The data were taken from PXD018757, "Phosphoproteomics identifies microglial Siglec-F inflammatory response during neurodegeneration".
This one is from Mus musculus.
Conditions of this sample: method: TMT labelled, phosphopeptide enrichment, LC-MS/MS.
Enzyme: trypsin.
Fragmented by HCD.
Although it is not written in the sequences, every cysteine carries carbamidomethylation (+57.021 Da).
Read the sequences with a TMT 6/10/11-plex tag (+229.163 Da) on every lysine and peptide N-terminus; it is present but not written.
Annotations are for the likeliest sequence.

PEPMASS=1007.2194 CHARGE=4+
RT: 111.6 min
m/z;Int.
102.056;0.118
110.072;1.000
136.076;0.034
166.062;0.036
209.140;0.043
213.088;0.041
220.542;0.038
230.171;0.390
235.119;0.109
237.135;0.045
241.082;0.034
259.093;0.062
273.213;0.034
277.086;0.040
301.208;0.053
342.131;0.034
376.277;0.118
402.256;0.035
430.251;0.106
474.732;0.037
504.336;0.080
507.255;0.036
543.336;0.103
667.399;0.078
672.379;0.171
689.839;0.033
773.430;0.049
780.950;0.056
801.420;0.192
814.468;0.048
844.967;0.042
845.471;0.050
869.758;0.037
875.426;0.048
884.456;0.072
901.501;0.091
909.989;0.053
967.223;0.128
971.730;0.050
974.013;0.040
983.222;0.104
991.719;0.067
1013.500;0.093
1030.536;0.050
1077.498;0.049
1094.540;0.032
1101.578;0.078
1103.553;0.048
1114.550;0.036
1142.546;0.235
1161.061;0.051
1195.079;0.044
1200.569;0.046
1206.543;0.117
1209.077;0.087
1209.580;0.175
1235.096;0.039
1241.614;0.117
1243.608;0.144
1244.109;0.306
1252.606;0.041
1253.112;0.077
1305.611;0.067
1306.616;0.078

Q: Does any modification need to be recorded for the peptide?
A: Yes. Modification list: oxidation on M6 and phosphorylation on S12.

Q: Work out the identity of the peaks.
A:
102.056: immonium E
110.072: immonium H
136.076: immonium Y
209.140: internal-VH-CO
230.171: whole tag
235.119: internal-HP
237.135: internal-VH
241.082: internal-EE-H2O
259.093: internal-EE
273.213: a_1+
277.086: internal-EM[+15.9949]
301.208: b_1+
376.277: y_1+
402.256: a_2+
430.251: b_2+
504.336: y_2+
543.336: b_3+
667.399: y_3+
672.379: b_4+
773.430: a_5+
801.420: b_5+
814.468: y_4+
844.967: y_10++
845.471: y_10++ M+1
884.456: b_6-CH4SO+
901.501: y_5+
974.013: y_12++
1013.500: b_7-CH4SO+
1030.536: y_6+
1077.498: b_7+
1094.540: y_14-NH3++
1101.578: y_7+
1142.546: b_8-CH4SO+
1195.079: y_16-H3PO4++
1206.543: b_8+
1241.614: b_9-CH4SO+
1243.608: y_17-H3PO4++
1244.109: y_17-H3PO4++ M+1
1305.611: b_9+
1306.616: b_9+ M+1

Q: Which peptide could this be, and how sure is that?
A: AELEEM[+15.9949]EEVHPS[+79.9663]DEEEEETKAESFYQK
Chance of being right: 95%

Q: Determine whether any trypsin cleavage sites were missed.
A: Number missed: 1, directly after K20.

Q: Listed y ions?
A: y1, y2, y3, y4, y5, y6, y7, y10 and y12.